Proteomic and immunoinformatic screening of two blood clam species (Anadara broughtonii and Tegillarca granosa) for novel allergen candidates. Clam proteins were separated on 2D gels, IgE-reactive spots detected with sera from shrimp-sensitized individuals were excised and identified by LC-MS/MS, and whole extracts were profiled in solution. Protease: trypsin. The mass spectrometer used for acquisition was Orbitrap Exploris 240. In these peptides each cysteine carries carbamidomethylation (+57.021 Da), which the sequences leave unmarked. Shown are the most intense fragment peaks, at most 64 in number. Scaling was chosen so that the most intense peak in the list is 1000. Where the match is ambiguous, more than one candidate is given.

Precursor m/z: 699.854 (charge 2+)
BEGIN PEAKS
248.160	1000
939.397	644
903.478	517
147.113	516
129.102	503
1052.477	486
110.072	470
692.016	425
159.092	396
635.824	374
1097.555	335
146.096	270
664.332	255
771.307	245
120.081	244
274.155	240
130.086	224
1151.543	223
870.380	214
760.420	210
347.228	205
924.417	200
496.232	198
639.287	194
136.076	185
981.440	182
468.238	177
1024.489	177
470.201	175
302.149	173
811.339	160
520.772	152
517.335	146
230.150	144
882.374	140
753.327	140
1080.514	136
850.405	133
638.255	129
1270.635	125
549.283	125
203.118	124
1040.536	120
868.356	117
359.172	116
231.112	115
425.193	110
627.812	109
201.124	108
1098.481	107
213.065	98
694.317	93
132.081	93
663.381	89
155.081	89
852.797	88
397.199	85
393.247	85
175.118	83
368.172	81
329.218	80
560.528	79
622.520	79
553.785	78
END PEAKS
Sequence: WM[Oxidation]K[Methyl]YNDIAVTK (confidence 0.75); W[Oxidation]MK[Methyl]YNDIAVTK (confidence 0.05); anything else (confidence 0.20)
Peak assignments, assuming the first:
y1 147.113
y2 248.160
y3 347.228
y7 760.420
b4 639.287
b5 753.327
b6 868.356
b7 981.440
b8 1052.477
b9 1151.543
y1-18 129.102
y1-17 130.086
y2-18 230.150
y3-18 329.218
b5-18(2+) 368.172
a8 1024.489
imm. Y 136.076
imm. W 159.092